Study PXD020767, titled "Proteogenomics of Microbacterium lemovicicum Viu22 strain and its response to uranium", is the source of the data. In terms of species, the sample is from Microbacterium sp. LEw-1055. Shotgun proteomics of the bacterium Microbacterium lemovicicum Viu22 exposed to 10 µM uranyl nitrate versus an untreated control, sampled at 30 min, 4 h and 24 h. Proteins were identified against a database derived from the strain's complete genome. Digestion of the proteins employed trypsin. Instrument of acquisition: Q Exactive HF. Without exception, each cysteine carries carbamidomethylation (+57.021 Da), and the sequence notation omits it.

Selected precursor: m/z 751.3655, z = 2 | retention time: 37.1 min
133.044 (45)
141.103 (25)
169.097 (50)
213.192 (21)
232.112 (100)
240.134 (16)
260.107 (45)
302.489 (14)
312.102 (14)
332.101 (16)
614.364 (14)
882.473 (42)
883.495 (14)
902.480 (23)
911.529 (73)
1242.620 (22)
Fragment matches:
614.364: y6
911.529: y9 +PTV
1242.620: y12 +CGN
260.107: b2 +CV
133.044: a1
232.112: a2
141.103: int. AP-CO
169.097: int. AP
332.101: int. CGN
Suggested sequence: CVCGNPTVVATAPR
Confidence: 60%